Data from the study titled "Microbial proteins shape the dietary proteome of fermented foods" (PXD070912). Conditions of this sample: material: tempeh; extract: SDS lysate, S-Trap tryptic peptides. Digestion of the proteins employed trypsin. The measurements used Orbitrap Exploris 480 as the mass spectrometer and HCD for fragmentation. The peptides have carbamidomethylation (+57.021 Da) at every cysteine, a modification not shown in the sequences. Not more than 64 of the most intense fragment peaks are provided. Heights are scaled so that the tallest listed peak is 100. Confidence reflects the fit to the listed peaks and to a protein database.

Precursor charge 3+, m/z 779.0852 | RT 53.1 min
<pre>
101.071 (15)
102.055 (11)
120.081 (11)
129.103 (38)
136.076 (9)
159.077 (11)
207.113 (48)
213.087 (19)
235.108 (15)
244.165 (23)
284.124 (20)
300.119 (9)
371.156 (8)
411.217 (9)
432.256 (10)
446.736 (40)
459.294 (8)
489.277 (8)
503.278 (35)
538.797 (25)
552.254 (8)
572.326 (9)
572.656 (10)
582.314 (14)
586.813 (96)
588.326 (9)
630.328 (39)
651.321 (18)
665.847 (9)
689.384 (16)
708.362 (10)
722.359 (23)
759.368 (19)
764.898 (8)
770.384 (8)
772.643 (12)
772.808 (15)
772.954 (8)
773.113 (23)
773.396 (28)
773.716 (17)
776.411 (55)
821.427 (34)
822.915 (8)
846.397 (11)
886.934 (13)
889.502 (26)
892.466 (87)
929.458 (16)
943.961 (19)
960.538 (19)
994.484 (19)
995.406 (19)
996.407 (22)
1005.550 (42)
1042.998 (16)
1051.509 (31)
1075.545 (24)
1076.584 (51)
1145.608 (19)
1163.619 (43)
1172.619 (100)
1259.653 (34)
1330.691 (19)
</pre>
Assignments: 244.17 is y2, 459.29 is y4, 689.38 is y6, 776.41 is y7, 889.50 is y8, 960.54 is y9, 1172.62 is y11, 586.81 is y11++, 1259.65 is y12, 630.33 is y12++, 1330.69 is y13, 665.85 is y13++, 159.08 is b2, 552.25 is b6, 651.32 is b7, 722.36 is b8, 821.43 is b9, 411.22 is b9++, 892.47 is b10, 446.74 is b10++, 1005.55 is b11, 503.28 is b11++, 1076.58 is b12, 538.80 is b12++, 1163.62 is b13, 582.31 is b13++, 129.10 is y1-H2O, 1145.61 is b13-H2O, 213.09 is int. PD, 284.12 is int. PDA, 300.12 is int. SPD, 371.16 is int. ASPD, 101.07 is imm. Q, 102.06 is imm. E
Top hit: SAQAGHVAVALASPDALSTESKPK
Posterior probability: 99%
Calculated mass: 2334.2179 Da
Cleavages seen: 15 of 23
Measured neutral mass: 2334.234 Da